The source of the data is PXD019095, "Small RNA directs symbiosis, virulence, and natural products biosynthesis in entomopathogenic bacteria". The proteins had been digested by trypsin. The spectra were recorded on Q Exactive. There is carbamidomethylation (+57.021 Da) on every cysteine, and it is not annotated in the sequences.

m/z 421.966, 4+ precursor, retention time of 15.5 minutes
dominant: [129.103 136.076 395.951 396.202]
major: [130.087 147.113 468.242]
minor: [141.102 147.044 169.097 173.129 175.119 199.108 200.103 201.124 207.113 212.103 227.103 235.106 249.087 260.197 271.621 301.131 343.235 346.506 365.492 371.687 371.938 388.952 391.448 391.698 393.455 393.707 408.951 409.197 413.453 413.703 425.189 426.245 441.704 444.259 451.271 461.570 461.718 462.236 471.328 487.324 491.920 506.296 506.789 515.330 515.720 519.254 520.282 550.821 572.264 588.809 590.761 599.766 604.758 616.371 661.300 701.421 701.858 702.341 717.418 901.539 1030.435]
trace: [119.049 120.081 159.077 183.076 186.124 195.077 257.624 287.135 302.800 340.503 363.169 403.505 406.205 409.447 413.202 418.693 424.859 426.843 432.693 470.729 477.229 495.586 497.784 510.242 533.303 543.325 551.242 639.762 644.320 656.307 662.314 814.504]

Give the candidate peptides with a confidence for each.
NPAPEHGQHTENLLK 99%

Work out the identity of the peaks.
129.103: y1-H2O | 147.113: y1 | 130.087: y1-NH3 | 468.242: y12³⁺ | 701.858: y12²⁺ | 487.324: y4 | 599.766: b11²⁺ | 520.282: y9²⁺ | 588.809: y10²⁺ | 260.197: y2 | 491.920: y13³⁺ | 393.455: y14⁴⁺ | 616.371: y5 | 393.707: y14⁴⁺ M+1 | 717.418: y6 | 590.761: b11-H2O²⁺ | 212.103: b2 | 363.169: b4-NH3 | 644.320: y11-H2O²⁺ | 195.077: b2-NH3
Apparently also in the isolation window: YAQSLTEKPVK, 3+, precursor 421.90. Ions: 235.106: b2 | 343.235: y3 | 471.328: y4 | 701.421: y6 | 814.504: y7 | 901.539: y8